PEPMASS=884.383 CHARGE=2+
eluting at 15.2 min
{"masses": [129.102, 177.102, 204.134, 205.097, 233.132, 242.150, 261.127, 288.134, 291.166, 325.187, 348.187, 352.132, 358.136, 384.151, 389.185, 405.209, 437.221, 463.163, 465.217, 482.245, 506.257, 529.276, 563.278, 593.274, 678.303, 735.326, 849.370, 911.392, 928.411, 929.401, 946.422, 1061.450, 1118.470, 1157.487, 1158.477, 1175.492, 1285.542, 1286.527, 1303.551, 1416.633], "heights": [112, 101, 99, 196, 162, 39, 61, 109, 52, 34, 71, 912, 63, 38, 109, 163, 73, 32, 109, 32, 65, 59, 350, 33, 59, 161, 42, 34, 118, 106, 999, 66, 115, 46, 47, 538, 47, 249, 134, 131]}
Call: GFM(+15.99)IQGGDPNGDGTGGSGK
Conf.: confident
Modifications: oxidation on M3; Molecular formula: C71H110N22O29S; Monoisotopic mass: 1766.7530 Da; Cleavages seen: 16 of 18; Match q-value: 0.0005; Protein: Peptidyl-prolyl cis-trans isomerase (Cthe_0068, A3DBI0); Protein's organism: Acetivibrio thermocellus; Observed mass: 1766.751 Da; Stretches of unproven order: G1-F2, G18-K19
Peak assignments: 946.422 = y11; 352.132 = b3; 1175.492 = y14; 563.278 = y7; 1286.527 = y15-NH3; 205.097 = b2; 405.209 = y5; 233.132 = internal M(+15.99)I-CO; 735.326 = y9; 1303.551 = y15; 1416.633 = y16; 928.411 = y11-H2O; 1118.470 = y13; 129.102 = y1-H2O; 288.134 = b3-CH4SO; 389.185 = internal M(+15.99)IQ; 465.217 = b4; 929.401 = y11-NH3; 177.102 = a2; 204.134 = y2; 437.221 = a4; 348.187 = y4; 1061.450 = y12; 506.257 = y6; 358.136 = internal QGGD; 261.127 = internal M(+15.99)I; 529.276 = b5-CH4SO; 678.303 = y8; 291.166 = y3; 1285.542 = y15-H2O; 1157.487 = y14-H2O; 849.370 = y10; 242.150 = internal IQ; 384.151 = internal GDPN; 593.274 = b5

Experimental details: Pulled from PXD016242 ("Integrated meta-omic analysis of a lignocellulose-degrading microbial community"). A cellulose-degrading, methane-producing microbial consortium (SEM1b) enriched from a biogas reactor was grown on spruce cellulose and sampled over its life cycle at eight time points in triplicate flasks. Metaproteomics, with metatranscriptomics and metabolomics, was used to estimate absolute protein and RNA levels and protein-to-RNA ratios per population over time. Conditions of this sample: organism: SEM1b microbial consortium (Ruminiclostridium thermocellum, Coprothermobacter proteolyticus, Methanothermobacter thermautotrophicus and others); material: cells from culture; medium: spruce cellulose medium; time: 13 h. The sample was digested using trypsin. MS2 spectra: HCD, acquired on Q Exactive.